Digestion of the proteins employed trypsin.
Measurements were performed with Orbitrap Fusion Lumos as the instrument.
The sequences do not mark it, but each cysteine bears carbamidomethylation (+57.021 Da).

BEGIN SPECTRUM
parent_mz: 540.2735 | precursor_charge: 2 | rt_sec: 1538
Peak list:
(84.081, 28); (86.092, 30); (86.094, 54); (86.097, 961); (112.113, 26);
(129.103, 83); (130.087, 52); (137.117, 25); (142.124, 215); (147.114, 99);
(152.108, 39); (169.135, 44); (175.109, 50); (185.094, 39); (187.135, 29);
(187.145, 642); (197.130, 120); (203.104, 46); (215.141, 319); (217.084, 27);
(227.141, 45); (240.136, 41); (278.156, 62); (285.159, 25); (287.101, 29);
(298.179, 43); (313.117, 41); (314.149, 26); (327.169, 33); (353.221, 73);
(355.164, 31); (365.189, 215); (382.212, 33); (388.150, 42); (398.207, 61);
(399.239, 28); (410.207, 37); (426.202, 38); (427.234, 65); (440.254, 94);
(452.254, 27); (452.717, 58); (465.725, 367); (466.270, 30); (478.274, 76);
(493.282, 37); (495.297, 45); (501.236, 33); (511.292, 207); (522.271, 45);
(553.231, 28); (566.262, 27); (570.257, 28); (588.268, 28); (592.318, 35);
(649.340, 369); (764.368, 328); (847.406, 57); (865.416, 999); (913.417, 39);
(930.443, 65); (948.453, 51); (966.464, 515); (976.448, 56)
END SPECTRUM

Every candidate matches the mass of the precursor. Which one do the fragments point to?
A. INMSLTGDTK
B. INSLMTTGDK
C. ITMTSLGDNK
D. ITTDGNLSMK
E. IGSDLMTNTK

D, sequence ITTDGNLSMK. Matched b and y ion counts: 2 for A, 2 for B, 4 for C, 10 for D and 2 for E.

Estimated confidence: very high, 99%
Peak annotations: 147.114 -> y(1), 278.156 -> y(2), 365.189 -> y(3), 478.274 -> y(4), 592.318 -> y(5), 649.340 -> y(6), 764.368 -> y(7), 865.416 -> y(8), 966.464 -> y(9), 215.141 -> b(2), 129.103 -> y(1)-H2O, 130.087 -> y(1)-NH3, 847.406 -> y(8)-H2O, 948.453 -> y(9)-H2O, 197.130 -> b(2)-H2O, 298.179 -> b(3)-H2O, 187.145 -> a(2), 175.109 -> int TT-CO, 185.094 -> int TT-H2O, 203.104 -> int TT, 217.084 -> int TD, 285.159 -> int GNL, 287.101 -> int DGN, 388.150 -> int TDGN, 84.081 -> immonium K-NH3, 86.097 -> immonium L/I